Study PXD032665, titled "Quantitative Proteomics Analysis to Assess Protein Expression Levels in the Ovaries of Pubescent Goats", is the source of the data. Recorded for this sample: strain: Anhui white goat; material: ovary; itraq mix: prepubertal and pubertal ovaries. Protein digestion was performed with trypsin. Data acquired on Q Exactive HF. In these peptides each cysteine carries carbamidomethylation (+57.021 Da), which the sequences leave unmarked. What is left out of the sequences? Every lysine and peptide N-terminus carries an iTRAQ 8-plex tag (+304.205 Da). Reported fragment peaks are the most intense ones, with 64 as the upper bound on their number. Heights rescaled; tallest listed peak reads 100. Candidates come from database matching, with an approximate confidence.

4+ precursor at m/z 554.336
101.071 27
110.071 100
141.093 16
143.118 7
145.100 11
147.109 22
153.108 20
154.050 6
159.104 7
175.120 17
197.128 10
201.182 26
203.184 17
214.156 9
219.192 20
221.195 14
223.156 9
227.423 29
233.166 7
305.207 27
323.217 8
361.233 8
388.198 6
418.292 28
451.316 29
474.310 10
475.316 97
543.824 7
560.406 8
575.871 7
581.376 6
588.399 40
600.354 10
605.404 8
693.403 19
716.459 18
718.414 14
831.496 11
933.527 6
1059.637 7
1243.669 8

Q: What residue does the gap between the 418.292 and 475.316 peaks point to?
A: Gap of 57.024 observed, consistent with residue mass 57.021 for glycine (G).

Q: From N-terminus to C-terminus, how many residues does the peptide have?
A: It contains 14 residues.

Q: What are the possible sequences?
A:
#1 LGIQLADLHLDNKR	99%

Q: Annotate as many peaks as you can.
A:
- 110.071: imm H
- 475.316: b_2
- 588.399: b_3
- 418.292: b_1
- 101.071: imm Q
- 693.403: y_9^2
- 716.459: b_4
- 175.120: y_1
- 600.354: y_7^2
- 560.406: a_3
- 361.233: y_3^2
- 543.824: y_6^2

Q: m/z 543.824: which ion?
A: The peak at m/z 543.824 is y_6^2: the last 6 residues (HLDNKR), charge 2+.

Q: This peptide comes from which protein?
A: protein-ribulosamine 3-kinase (A0A8C2XXF2), residues 202 to 215; the same sequence is also encoded elsewhere (other genes: 2).

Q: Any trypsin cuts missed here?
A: Number missed: 1, directly after K13.